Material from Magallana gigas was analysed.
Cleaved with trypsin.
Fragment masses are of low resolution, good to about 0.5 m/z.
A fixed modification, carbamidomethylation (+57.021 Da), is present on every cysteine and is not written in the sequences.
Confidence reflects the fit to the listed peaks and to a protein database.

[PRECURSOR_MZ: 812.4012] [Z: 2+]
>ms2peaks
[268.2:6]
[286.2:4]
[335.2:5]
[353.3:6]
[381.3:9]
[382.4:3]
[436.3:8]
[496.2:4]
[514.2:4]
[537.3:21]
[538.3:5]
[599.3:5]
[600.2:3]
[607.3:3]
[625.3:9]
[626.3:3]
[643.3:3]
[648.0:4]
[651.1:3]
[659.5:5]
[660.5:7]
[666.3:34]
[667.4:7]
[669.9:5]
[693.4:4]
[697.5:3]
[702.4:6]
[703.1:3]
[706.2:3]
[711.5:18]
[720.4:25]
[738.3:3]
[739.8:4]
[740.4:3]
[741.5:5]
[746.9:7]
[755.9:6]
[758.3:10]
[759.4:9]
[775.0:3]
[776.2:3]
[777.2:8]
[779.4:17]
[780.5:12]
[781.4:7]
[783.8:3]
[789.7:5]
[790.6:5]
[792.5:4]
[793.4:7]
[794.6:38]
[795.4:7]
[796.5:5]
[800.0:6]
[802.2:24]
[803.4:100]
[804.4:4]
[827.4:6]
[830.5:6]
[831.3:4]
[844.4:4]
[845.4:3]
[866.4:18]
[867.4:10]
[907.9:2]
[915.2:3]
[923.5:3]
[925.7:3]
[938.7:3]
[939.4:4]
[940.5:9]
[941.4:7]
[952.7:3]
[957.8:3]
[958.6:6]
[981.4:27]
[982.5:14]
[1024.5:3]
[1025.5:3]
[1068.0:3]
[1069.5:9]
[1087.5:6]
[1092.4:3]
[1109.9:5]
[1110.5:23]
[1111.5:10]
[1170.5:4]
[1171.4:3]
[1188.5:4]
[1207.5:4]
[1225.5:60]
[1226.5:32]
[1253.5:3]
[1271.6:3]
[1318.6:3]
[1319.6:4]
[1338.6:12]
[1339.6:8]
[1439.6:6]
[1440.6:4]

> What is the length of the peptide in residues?
Residues: 15.

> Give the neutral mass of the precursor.
First m/z − 1.00728, then × 2: 1622.788 Da.

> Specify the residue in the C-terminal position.
K = lysine.

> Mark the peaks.
335.2 [y3], 436.3 [y4], 537.3 [y5], 666.3 [y6], 779.4 [y7], 866.4 [y8], 981.4 [y9], 1110.5 [y10], 1225.5 [y11], 1338.6 [y12], 1439.6 [y13], 720.4 [y13 2+], 286.2 [b3], 514.2 [b5], 643.3 [b6], 758.3 [b7], 958.6 [b9], 1087.5 [b10], 1188.5 [b11], 1092.4 [y10-H2O], 1207.5 [y11-H2O], 711.5 [y13-H2O 2+], 268.2 [b3-H2O], 496.2 [b5-H2O], 625.3 [b6-H2O], 827.4 [b8-H2O], 940.5 [b9-H2O], 1069.5 [b10-H2O], 1170.5 [b11-H2O], 1271.6 [b12-H2O], 381.3 [b4-H2O or y7-H2O 2+], 803.4 [p-H2O 2+], 538.3 [y5 iso1], 626.3 [b6-H2O iso1], 667.4 [y6 iso1], 867.4 [y8 iso1], 941.4 [b9-H2O iso1], 982.5 [y9 iso1], 1111.5 [y10 iso1], 1171.4 [b11-H2O iso1], 1226.5 [y11 iso1], 1339.6 [y12 iso1], 1440.6 [y13 iso1]

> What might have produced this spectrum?
LATIDEDSIETTTSK, 0.99

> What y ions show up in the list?
y3, y4, y5, y6, y7, y8, y9, y10, y11, y12 and y13.

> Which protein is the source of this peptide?
Anion exchange protein (CGI_10014158, K1P9X1), residues 1707 to 1721 (shared; other genes: 4).

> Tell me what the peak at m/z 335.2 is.
m/z 335.2 is identified as y3, representing the last 3 residues (TSK), charge 1+.

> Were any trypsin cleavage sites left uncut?
The peptide contains none.